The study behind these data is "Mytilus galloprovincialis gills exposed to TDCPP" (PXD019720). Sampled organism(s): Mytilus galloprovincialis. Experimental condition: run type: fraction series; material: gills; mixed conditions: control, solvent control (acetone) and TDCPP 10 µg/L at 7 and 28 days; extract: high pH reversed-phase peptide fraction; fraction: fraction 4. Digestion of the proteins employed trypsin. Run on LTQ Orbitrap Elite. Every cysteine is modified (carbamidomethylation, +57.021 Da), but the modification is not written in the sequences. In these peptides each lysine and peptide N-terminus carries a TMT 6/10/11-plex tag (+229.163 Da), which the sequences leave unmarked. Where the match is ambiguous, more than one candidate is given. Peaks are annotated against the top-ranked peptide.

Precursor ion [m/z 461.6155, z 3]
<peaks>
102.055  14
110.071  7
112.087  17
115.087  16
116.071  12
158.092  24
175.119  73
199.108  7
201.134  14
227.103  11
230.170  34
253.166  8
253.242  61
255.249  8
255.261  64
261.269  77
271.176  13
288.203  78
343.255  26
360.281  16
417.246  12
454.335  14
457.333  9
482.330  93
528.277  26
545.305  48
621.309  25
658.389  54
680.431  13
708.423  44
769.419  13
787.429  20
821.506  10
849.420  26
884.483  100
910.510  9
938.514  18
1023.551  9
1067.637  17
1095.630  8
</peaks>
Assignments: 884.483 = y(7), 482.330 = b(2)-NH3, 288.203 = y(2), 175.119 = y(1), 658.389 = y(5), 545.305 = y(4), 708.423 = b(4)-NH3, 230.170 = cleaved tag, 343.255 = b(1), 528.277 = y(4)-NH3, 158.092 = y(1)-NH3, 787.429 = y(6), 112.087 = imm(R-NH3), 1067.637 = a(7), 102.055 = imm(E), 769.419 = y(6)-H2O, 271.176 = y(2)-NH3, 417.246 = y(3), 227.103 = int(PE), 821.506 = b(5)-NH3, 1023.551 = y(8)-NH3, 1095.630 = b(7), 199.108 = int(PE-CO)
Candidate: LRPELQELR (confident)
Molecular formula: C58[13C]4H108N17[15N]O17
Calculated monoisotopic mass: 1381.8244 Da
Mass error: +0.2 ppm
Bonds covered: 8 of 8
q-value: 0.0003